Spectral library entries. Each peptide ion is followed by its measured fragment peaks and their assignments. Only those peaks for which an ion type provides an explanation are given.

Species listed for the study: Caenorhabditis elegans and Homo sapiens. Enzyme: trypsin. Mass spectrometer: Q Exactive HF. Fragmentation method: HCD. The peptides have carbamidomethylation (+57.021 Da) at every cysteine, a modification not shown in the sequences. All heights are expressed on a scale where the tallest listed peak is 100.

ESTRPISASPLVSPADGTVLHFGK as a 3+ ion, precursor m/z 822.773
183.150/43% [PI-CO internal]
185.092/21% [SP internal]
187.108/15% [y2-NH3]
201.123/15% [IS internal]
204.134/19% [y2]
211.144/38% [PI internal]
213.160/13% [LV internal]
256.129/13% [ASP internal]
284.124/17% [PAD internal]
285.133/12% [HF internal]
351.204/41% [y3]
397.245/12% [SPLV internal]
456.232/46% [b9-H2O^2+]
465.238/26% [b9^2+]
474.229/16% [b4]
488.262/48% [y4]
504.762/34% [b10-H2O^2+]
513.768/32% [b10^2+]
541.262/11% [PADGTV internal]
561.295/12% [b11-H2O^2+]
562.289/12% [y11-H2O^2+]
571.305/51% [y11^2+]
601.342/24% [y5]
614.819/16% [y12^2+]
700.408/12% [y6]
771.386/12% [b7]
842.430/17% [b8]
858.491/29% [y8]
911.460/61% [b9-H2O]
929.473/94% [b9]
973.512/30% [y9]
1044.553/30% [y10]
1139.602/75% [b11]
1141.605/100% [y11]
1210.673/28% [a12]
1228.635/68% [y12]
1238.679/32% [b12]
1325.714/36% [b13]
1327.701/21% [y13]
Reliability: 99%

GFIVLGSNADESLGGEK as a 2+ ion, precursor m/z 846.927
120.081/100% [immonium F]
129.102/47% [y1-H2O]
130.087/31% [y1-NH3]
147.113/68% [y1]
177.102/19% [a2]
205.097/36% [b2]
228.135/26% [LGG internal]
318.181/88% [b3]
390.198/29% [y4]
417.249/18% [b4]
590.315/21% [y6]
834.392/18% [y8]
1163.517/59% [y12]
1276.603/34% [y13]
Reliability: 99%